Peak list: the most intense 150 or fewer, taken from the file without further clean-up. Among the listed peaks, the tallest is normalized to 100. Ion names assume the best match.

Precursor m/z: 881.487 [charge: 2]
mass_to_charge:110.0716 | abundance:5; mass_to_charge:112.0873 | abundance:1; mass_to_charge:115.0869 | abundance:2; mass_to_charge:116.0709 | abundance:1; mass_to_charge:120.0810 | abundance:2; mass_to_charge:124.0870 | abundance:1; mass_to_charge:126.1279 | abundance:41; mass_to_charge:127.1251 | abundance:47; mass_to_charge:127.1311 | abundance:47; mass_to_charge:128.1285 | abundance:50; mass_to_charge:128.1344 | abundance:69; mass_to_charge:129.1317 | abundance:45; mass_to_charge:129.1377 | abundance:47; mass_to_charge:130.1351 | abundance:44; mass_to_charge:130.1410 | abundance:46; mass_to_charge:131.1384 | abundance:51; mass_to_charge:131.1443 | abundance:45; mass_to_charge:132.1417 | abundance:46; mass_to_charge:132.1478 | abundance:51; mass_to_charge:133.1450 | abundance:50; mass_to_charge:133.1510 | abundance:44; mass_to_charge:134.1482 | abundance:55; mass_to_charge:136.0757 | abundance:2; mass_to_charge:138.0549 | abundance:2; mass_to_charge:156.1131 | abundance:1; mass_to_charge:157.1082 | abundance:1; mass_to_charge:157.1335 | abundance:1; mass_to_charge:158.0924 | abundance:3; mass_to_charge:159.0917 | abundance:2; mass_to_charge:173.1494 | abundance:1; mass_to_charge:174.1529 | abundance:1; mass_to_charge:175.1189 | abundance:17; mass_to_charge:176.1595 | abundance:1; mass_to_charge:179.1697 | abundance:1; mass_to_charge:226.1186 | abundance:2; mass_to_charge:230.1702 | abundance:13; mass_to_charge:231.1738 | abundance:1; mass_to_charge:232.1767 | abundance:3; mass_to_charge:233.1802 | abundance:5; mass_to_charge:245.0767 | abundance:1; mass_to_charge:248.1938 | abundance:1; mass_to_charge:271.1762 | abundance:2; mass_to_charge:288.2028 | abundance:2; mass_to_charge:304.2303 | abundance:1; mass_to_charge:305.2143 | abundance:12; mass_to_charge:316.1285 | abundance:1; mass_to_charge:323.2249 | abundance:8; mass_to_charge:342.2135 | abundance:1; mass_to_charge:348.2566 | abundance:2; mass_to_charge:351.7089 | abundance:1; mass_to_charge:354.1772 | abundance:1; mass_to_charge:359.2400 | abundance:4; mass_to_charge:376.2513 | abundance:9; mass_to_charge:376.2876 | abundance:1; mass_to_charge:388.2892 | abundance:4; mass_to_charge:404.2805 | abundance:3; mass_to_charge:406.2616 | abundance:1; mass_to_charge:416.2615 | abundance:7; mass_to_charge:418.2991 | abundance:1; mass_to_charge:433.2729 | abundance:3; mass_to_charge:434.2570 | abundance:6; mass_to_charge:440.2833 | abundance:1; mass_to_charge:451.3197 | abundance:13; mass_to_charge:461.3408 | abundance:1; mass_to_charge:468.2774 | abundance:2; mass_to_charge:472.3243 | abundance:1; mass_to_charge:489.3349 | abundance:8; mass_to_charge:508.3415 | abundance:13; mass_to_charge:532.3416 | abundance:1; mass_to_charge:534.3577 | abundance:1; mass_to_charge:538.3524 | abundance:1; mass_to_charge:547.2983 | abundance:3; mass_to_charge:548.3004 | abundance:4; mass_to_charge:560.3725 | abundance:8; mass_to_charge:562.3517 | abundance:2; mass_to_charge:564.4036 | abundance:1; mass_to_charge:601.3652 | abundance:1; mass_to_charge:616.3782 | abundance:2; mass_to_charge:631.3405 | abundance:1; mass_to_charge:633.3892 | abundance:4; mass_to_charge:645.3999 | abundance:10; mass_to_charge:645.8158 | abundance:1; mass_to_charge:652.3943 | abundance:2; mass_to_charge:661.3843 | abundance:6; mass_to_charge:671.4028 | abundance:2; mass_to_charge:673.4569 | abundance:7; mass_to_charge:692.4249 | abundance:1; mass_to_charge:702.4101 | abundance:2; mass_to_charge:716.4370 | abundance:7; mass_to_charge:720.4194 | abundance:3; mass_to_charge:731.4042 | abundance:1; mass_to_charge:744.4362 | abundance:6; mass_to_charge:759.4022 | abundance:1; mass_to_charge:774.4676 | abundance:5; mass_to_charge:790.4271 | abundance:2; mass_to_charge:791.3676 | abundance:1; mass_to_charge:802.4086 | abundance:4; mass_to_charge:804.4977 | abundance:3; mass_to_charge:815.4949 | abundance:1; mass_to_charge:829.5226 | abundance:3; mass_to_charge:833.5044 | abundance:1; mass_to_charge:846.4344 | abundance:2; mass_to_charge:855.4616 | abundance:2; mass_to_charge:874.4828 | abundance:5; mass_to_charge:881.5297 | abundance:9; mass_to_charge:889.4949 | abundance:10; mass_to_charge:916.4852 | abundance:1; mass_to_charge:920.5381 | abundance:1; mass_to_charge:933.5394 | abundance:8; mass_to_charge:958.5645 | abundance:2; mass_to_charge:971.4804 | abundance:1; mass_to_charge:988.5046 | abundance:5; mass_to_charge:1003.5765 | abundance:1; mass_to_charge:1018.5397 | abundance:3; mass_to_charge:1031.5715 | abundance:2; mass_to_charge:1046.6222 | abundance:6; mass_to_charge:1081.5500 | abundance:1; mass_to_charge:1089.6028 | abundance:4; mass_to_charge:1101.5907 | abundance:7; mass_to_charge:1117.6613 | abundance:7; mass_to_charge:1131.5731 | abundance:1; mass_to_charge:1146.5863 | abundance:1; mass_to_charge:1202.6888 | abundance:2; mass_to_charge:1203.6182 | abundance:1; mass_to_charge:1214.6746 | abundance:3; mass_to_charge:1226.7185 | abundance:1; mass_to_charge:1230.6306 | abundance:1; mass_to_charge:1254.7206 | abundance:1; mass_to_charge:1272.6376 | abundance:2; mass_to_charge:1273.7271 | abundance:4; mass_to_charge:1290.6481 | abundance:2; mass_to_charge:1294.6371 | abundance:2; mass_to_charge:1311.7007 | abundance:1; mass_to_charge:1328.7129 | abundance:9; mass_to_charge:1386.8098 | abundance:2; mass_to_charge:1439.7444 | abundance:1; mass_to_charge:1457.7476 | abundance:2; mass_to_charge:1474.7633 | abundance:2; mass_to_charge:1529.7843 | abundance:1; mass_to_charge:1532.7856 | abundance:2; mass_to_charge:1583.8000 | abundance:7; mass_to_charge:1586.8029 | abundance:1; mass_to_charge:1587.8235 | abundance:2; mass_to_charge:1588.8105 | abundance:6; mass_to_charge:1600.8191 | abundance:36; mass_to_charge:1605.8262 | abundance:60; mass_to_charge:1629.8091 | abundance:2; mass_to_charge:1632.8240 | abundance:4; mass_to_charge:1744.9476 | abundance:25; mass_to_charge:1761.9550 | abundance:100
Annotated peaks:
* 175.1189 = y1
* 288.2028 = y2
* 359.2400 = y3
* 472.3243 = y4
* 616.3782 = y6
* 744.4362 = y7
* 988.5046 = y9
* 1101.5907 = y10
* 1214.6746 = y11
* 1328.7129 = y12
* 434.2570 = b1
* 548.3004 = b2
* 661.3843 = b3
* 774.4676 = b4
* 889.4949 = b5
* 1018.5397 = b6
* 1146.5863 = b7
* 1203.6182 = b8
* 1290.6481 = b9
* 1474.7633 = b11
* 157.1082 = y1-H2O
* 158.0924 = y1-NH3
* 271.1762 = y2-NH3
* 342.2135 = y3-NH3
* 855.4616 = y8-H2O
* 971.4804 = y9-NH3
* 1311.7007 = y12-NH3
* 1272.6376 = b9-H2O
* 1457.7476 = b11-NH3
* 406.2616 = a1
* 633.3892 = a3
* 1761.9550 = precursor
* 112.0873 = R-NH3 immonium
* 305.2143 = intact tag
* 126.1279 = reporter ion
* 127.1251 = reporter ion
* 127.1311 = reporter ion
* 128.1285 = reporter ion
* 128.1344 = reporter ion
* 129.1317 = reporter ion
* 129.1377 = reporter ion
* 130.1351 = reporter ion
* 130.1410 = reporter ion
* 131.1384 = reporter ion
* 131.1443 = reporter ion
* 132.1417 = reporter ion
* 132.1478 = reporter ion
* 133.1450 = reporter ion
* 133.1510 = reporter ion
* 134.1482 = reporter ion
Candidate peptides:
1) [TMTpro]-ENLLDEQGSIALR (0.99)
Modified residues: a TMTpro tag on the N-terminus; Formula: C69[13C]7H129N19[15N]2O26; Matched intensity: 71%; Backbone bonds with an ion: 12 of 12; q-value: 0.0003; Protein match: Spectrin alpha chain, non-erythrocytic 1 (SPTAN1, A0A9F2WB58); Neutral mass: 1760.959 Da

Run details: The specimen is from Python bivittatus. Sample details: material: heart ventricle tissue; mixed: pooled feeding timepoints (TMT multiplex). The protease used was trypsin. Instrument for these spectra: Q Exactive HF-X. The peak lists were processed by MaxQuant, which moves fragments of known charge to their 1+ m/z.